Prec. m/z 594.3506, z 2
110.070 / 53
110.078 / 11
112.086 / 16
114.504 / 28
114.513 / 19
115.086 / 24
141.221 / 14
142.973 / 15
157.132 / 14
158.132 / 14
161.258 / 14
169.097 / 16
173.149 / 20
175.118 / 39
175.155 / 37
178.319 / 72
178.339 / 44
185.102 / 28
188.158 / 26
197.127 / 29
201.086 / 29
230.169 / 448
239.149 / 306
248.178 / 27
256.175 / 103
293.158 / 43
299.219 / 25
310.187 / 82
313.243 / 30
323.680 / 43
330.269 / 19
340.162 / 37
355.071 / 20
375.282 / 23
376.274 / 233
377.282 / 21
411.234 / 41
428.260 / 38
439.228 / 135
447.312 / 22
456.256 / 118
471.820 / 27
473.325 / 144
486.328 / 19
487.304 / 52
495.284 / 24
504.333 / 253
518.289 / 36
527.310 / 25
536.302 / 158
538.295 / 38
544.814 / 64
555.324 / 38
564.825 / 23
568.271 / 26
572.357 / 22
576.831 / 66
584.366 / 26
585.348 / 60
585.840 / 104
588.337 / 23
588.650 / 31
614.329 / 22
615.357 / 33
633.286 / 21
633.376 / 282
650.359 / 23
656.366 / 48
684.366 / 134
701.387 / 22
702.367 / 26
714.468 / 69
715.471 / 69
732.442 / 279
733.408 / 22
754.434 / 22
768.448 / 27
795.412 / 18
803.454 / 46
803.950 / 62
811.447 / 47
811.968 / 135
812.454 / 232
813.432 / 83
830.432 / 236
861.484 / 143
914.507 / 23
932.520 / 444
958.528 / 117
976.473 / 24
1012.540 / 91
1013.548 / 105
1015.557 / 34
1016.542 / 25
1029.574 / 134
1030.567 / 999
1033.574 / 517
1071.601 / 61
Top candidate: VRAEVEQK(tmt) (secure, 99%)
Monoisotopic mass: 1186.6873 Da; Protein match: Cell division cycle and apoptosis regulator protein 1 (CCAR1, Q8IX12); Protein positions: 1047-1054; Neutral mass: 1186.687 Da
Explained peaks: y1 (376.274), y2 (504.333), y3 (633.376), y4 (732.442), y5 (861.484), y6 (932.520), y7^2+ (544.814), b2 (256.175), b4 (456.256), b5 (555.324), b6 (684.366), y2-NH3 (487.304), y3-H2O (615.357), y6-H2O (914.507), y7-NH3 (1071.601), y7-NH3^2+ (536.302), b2-NH3 (239.149), b3-NH3 (310.187), b4-NH3 (439.228), b5-NH3 (538.295), a3 (299.219), a4 (428.260), a6 (656.366), precursor-H2O^2+ (585.348), precursor-NH3^2+ (585.840), imm(R-NH3) (112.086), cleaved tag (230.169)

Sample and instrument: The sample was prepared from Homo sapiens. Experimental condition: material: cultured cells. Enzyme: trypsin. Instrument: Orbitrap Fusion Lumos, HCD.